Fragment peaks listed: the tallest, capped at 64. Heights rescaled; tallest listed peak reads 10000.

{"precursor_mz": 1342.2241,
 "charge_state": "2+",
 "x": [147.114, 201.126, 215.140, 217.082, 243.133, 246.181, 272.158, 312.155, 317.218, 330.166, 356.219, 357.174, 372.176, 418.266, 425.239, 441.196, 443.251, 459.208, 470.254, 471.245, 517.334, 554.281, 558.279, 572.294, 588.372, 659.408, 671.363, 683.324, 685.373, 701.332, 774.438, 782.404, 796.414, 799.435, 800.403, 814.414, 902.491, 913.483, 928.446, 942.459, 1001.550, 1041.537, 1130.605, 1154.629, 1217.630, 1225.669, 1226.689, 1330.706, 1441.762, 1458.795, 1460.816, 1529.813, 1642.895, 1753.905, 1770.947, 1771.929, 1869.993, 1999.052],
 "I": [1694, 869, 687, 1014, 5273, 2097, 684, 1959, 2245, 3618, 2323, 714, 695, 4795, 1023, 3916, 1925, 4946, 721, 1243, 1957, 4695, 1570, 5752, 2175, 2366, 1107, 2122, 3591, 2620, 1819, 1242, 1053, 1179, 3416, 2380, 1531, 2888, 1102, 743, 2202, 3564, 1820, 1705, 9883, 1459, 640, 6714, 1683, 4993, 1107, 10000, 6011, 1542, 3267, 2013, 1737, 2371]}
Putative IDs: {"IELSEIEVQLAQLSEVQDAAVTAVK": "confident"}
Mods: none
Molecular formula: C117H199N29O42
Calculated mass: 2682.4327 Da
Error: +0.3 ppm
Matched intensity: 84%
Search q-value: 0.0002
Residues whose order the peaks leave open: I1-E2
Explained peaks: 1529.813 y15+, 1217.630 y12+, 1330.706 y13+, 1642.895 y16+, 572.294 b5+, 243.133 b2+, 1458.795 y14+, 459.208 ELSE internal, 418.266 y4+, 554.281 b5-H2O+, 330.166 ELS internal, 685.373 b6+, 1041.537 b9+, 1770.947 y17+, 913.483 b8+, 814.414 b7+, 1999.052 y19+, 659.408 y7+, 356.219 b3+, 317.218 y3+, 1001.550 y10+, 588.372 y6+, 246.181 y2+, 312.155 ELS-H2O internal, 517.334 y5+, 443.251 b4+, 1130.605 y11+, 774.438 y8+, 1869.993 y18+, 1154.629 b10+, 147.114 y1+, 1441.762 y14-NH3+, 1753.905 y17-NH3+, 902.491 y9+, 1225.669 b11+, 471.245 EIEV internal, 796.414 b7-H2O+, 425.239 b4-H2O+, 217.082 SE internal, 357.174 EVQ internal, 372.176 EIE internal, 215.140 a2+, 272.158 AVT internal

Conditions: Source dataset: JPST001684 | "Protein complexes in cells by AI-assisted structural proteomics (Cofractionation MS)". This sample is of Bacillus subtilis subsp. subtilis str. 168 origin. Recorded for this sample: strain: 168. Proteins were digested with trypsin. Which instrument? Q Exactive.